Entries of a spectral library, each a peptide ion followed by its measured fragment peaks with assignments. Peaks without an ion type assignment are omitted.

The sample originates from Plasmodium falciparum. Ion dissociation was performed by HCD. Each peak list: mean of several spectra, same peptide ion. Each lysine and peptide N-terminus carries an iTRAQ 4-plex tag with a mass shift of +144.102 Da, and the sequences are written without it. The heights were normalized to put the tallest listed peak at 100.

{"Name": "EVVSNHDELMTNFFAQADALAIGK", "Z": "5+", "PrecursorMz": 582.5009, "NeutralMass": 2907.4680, "peak_list": [
  {"x": 102.055, "y": 5, "ion": "E immonium"},
  {"x": 104.053, "y": 6, "ion": "M immonium"},
  {"x": 110.072, "y": 9, "ion": "H immonium"},
  {"x": 145.109, "y": 7, "ion": "tag ion"},
  {"x": 200.104, "y": 17, "ion": "internal-AQ"},
  {"x": 231.165, "y": 6, "ion": "y3++"},
  {"x": 291.216, "y": 35, "ion": "y1"},
  {"x": 315.131, "y": 7, "ion": "internal-QAD"},
  {"x": 348.238, "y": 100, "ion": "y2"},
  {"x": 373.221, "y": 5, "ion": "b2"},
  {"x": 386.169, "y": 6, "ion": "internal-AQAD"},
  {"x": 461.322, "y": 37, "ion": "y3"},
  {"x": 463.230, "y": 19, "ion": "b7++"},
  {"x": 472.290, "y": 7, "ion": "b3"},
  {"x": 527.751, "y": 49, "ion": "b8++"},
  {"x": 532.359, "y": 29, "ion": "y4"},
  {"x": 584.294, "y": 48, "ion": "b9++"},
  {"x": 649.814, "y": 17, "ion": "b10++"},
  {"x": 673.362, "y": 6, "ion": "b5"},
  {"x": 691.333, "y": 22, "ion": "b11-H2O++"},
  {"x": 700.340, "y": 9, "ion": "b11++"},
  {"x": 748.354, "y": 16, "ion": "b12-H2O++"},
  {"x": 748.855, "y": 16, "ion": "b12-H2O++ isotope"},
  {"x": 757.359, "y": 24, "ion": "b12++"},
  {"x": 757.860, "y": 27, "ion": "b12++ isotope"},
  {"x": 822.383, "y": 6, "ion": "b13-NH3++"},
  {"x": 830.894, "y": 24, "ion": "b13++"}
]}
P(correct): 0.99

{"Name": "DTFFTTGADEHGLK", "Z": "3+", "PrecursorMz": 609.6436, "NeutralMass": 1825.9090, "peak_list": [
  {"x": 110.072, "y": 59, "ion": "H immonium"},
  {"x": 145.108, "y": 19, "ion": "tag ion"},
  {"x": 195.088, "y": 6, "ion": "internal-HG"},
  {"x": 221.129, "y": 10, "ion": "internal-TF-CO"},
  {"x": 244.094, "y": 6, "ion": "internal-GAD"},
  {"x": 249.099, "y": 10, "ion": "internal-EH-H2O"},
  {"x": 249.123, "y": 6, "ion": "internal-TF"},
  {"x": 260.137, "y": 19, "ion": "b1"},
  {"x": 267.110, "y": 9, "ion": "internal-EH"},
  {"x": 291.216, "y": 94, "ion": "y1"},
  {"x": 299.694, "y": 30, "ion": "y4++"},
  {"x": 355.210, "y": 9, "ion": "y5-H2O++"},
  {"x": 361.185, "y": 14, "ion": "b2"},
  {"x": 404.300, "y": 32, "ion": "y2"},
  {"x": 461.322, "y": 100, "ion": "y3"},
  {"x": 480.259, "y": 17, "ion": "a3"},
  {"x": 490.243, "y": 6, "ion": "b3-H2O"},
  {"x": 508.254, "y": 34, "ion": "b3"},
  {"x": 536.283, "y": 7, "ion": "y9++"},
  {"x": 586.808, "y": 6, "ion": "y10++"},
  {"x": 598.381, "y": 25, "ion": "y4"},
  {"x": 627.328, "y": 13, "ion": "a4"},
  {"x": 655.323, "y": 24, "ion": "b4"},
  {"x": 709.414, "y": 6, "ion": "y5-H2O"},
  {"x": 727.425, "y": 7, "ion": "y5"},
  {"x": 738.360, "y": 14, "ion": "b5-H2O"},
  {"x": 842.453, "y": 6, "ion": "y6"},
  {"x": 970.509, "y": 6, "ion": "y8"}
]}
P(correct): 0.99

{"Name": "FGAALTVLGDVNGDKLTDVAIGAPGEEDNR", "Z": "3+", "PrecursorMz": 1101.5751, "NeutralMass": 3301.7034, "peak_list": [
  {"x": 145.108, "y": 38, "ion": "tag ion"},
  {"x": 175.120, "y": 14, "ion": "y1"},
  {"x": 289.162, "y": 76, "ion": "y2"},
  {"x": 292.180, "y": 21, "ion": "b1"},
  {"x": 331.189, "y": 50, "ion": "b2-H2O"},
  {"x": 385.208, "y": 21, "ion": "internal-VLGD"},
  {"x": 392.242, "y": 22, "ion": "a3"},
  {"x": 420.237, "y": 61, "ion": "b3"},
  {"x": 491.275, "y": 100, "ion": "b4"},
  {"x": 576.367, "y": 16, "ion": "a5"},
  {"x": 604.359, "y": 57, "ion": "b5"},
  {"x": 687.396, "y": 48, "ion": "b6-H2O"},
  {"x": 705.406, "y": 37, "ion": "b6"},
  {"x": 786.463, "y": 46, "ion": "b7-H2O"},
  {"x": 804.476, "y": 19, "ion": "b7"},
  {"x": 816.350, "y": 73, "ion": "y7"},
  {"x": 873.985, "y": 14, "ion": "b15++"},
  {"x": 914.982, "y": 29, "ion": "y16++"},
  {"x": 917.560, "y": 16, "ion": "b8"},
  {"x": 944.407, "y": 66, "ion": "y9"},
  {"x": 1038.570, "y": 38, "ion": "b18++"},
  {"x": 1057.493, "y": 25, "ion": "y10"},
  {"x": 1095.583, "y": 13, "ion": "precursor-H2O+++"},
  {"x": 1107.558, "y": 15, "ion": "y20++"},
  {"x": 1123.621, "y": 20, "ion": "b20++"},
  {"x": 1128.538, "y": 23, "ion": "y11"},
  {"x": 1193.582, "y": 32, "ion": "y22++"},
  {"x": 1227.598, "y": 28, "ion": "y12"},
  {"x": 1250.126, "y": 18, "ion": "y23++"},
  {"x": 1250.627, "y": 32, "ion": "y23++ isotope"},
  {"x": 1350.182, "y": 16, "ion": "y25++"}
]}
P(correct): 0.99